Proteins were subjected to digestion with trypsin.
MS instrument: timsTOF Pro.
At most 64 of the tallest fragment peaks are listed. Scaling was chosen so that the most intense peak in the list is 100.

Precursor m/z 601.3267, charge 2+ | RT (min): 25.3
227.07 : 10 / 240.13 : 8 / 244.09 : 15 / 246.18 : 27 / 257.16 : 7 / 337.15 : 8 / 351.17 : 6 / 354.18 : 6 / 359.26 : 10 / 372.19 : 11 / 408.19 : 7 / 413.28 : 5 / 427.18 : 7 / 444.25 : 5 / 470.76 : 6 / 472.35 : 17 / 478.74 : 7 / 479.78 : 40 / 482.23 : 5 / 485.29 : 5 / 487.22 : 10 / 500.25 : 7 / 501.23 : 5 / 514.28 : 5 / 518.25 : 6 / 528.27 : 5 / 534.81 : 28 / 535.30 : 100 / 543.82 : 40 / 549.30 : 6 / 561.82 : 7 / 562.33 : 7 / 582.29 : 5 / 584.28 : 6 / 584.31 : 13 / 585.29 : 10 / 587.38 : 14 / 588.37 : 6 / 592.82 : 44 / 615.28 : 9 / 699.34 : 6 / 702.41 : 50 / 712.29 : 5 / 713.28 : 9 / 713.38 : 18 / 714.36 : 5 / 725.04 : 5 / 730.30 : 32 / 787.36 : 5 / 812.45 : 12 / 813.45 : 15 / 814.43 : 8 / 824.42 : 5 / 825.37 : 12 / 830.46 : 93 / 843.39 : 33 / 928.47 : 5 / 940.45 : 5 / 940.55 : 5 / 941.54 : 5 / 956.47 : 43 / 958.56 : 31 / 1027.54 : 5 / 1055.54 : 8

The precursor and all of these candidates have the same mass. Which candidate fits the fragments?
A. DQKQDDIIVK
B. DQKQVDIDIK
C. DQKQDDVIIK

A, peptide DQKQDDIIVK. Matched b and y ions stand at 19 for A, 10 for B and 14 for C.

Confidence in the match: 0.99
Matched peaks: {"535.30": "y9-NH3 2+", "830.46": "y7", "702.41": "y6", "592.82": "precursor-NH3 2+", "956.47": "b8", "479.78": "y8 2+", "543.82": "y9 2+", "843.39": "b7", "730.30": "b6", "958.56": "y8", "534.81": "y9-H2O 2+", "246.18": "y2", "472.35": "y4", "244.09": "b2", "587.38": "y5", "812.45": "y7-H2O", "825.37": "b7-H2O", "372.19": "b3", "359.26": "y3", "227.07": "b2-NH3", "487.22": "internal KQDD", "615.28": "b5", "713.28": "b6-NH3", "1055.54": "b9", "500.25": "b4", "478.74": "b8 2+", "354.18": "b3-H2O", "941.54": "y8-NH3", "528.27": "b9 2+", "712.29": "b6-H2O", "1027.54": "a9", "940.55": "y8-H2O", "928.47": "a8", "482.23": "b4-H2O"}